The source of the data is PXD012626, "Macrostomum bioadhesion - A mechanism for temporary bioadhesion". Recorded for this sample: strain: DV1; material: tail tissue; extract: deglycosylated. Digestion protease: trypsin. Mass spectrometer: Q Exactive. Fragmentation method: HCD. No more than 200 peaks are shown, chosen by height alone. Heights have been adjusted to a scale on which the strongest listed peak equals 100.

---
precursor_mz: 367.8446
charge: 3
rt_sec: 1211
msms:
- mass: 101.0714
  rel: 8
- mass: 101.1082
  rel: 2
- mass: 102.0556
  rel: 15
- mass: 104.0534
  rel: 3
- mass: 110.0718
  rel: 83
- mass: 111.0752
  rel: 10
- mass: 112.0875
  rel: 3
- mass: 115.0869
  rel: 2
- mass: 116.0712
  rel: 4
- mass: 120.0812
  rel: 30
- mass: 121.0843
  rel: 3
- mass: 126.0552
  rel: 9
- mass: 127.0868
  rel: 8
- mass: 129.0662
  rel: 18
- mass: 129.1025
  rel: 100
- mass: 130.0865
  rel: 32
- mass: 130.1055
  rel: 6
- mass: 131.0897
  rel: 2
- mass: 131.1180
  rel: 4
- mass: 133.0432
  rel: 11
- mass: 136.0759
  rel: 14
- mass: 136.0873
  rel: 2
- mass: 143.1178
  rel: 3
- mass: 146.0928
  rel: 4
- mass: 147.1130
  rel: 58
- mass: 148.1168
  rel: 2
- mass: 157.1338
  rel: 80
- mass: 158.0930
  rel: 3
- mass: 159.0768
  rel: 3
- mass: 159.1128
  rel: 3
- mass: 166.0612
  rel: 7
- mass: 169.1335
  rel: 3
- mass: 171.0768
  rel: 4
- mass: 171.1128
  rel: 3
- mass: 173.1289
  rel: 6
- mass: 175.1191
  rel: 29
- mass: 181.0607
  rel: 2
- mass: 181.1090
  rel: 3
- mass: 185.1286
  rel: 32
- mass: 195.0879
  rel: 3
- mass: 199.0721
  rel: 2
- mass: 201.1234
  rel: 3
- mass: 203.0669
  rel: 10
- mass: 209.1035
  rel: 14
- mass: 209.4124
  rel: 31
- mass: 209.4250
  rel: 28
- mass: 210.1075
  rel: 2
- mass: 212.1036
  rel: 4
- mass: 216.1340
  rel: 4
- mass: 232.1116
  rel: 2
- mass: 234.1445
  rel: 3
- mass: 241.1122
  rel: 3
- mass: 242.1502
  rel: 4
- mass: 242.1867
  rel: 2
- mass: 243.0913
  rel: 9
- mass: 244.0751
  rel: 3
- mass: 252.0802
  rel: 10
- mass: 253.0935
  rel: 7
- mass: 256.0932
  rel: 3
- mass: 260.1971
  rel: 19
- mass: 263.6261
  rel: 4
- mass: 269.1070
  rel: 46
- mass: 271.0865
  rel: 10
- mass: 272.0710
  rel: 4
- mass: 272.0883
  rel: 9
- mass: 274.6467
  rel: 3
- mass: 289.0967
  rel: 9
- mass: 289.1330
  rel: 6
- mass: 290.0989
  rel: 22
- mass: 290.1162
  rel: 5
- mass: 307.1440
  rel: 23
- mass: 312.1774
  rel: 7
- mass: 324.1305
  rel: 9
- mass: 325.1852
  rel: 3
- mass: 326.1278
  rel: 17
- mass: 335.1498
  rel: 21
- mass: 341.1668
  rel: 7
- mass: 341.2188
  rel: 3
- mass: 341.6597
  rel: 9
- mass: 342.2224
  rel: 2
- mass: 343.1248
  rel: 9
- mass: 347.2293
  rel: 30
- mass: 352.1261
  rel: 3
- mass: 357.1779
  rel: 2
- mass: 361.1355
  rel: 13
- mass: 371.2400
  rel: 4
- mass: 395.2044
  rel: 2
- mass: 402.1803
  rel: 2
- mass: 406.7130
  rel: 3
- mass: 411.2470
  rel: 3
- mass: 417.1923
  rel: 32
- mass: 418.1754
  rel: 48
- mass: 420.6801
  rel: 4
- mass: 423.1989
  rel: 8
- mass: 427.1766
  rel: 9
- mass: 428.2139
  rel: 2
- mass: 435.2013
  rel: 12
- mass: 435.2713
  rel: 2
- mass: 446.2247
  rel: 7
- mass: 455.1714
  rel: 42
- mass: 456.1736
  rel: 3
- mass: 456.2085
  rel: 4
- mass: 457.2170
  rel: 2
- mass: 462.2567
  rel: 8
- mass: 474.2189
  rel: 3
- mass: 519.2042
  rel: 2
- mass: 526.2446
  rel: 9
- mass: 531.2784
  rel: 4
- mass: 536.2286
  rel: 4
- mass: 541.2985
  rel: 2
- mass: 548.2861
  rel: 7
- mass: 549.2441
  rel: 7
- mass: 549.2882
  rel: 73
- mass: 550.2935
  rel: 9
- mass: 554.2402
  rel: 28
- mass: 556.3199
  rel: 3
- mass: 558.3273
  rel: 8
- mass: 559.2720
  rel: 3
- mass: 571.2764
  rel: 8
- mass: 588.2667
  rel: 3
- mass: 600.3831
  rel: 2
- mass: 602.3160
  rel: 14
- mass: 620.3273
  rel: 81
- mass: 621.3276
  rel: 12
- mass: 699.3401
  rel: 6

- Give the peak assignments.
  101.0714 imm. Q, 101.1082 imm. K, 102.0556 imm. E, 104.0534 imm. M, 110.0718 imm. H, 111.0752 imm. H M+1, 129.1025 y1-H2O+, 130.0865 y1-NH3+, 130.1055 y1-H2O+ M+1, 131.0897 y1-NH3+ M+1, 133.0432 imm. C(cam), 147.1130 y1+, 148.1168 y1+ M+1, 241.1122 a2+, 269.1070 b2+, 274.6467 y4++, 289.1330 y2-H2O+, 290.1162 y2-NH3+, 307.1440 y2+, 324.1305 internal HGE, 326.1278 b3+, 341.2188 internal VLQ, 402.1803 internal LQC(cam), 417.1923 y3-H2O+, 418.1754 y3-NH3+, 423.1989 internal HGEV, 427.1766 a4+, 435.2013 y3+, 455.1714 b4+, 456.1736 b4+ M+1, 526.2446 a5+, 536.2286 b5-H2O+, 548.2861 y4+, 554.2402 b5+

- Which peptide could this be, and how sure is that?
  MHGEVLQC(cam)K
Certainty: 0.99
Runners-up: none in contention

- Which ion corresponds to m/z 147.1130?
  The ion observed at m/z 147.1130 is y1+. It represents the last residue (K), charge 1+.

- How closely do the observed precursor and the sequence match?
  Theory gives m/z 367.8442; the error is then +1.2 ppm.

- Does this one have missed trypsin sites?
  Missed sites: 0.

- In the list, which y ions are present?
  y1, y2, y3 and y4.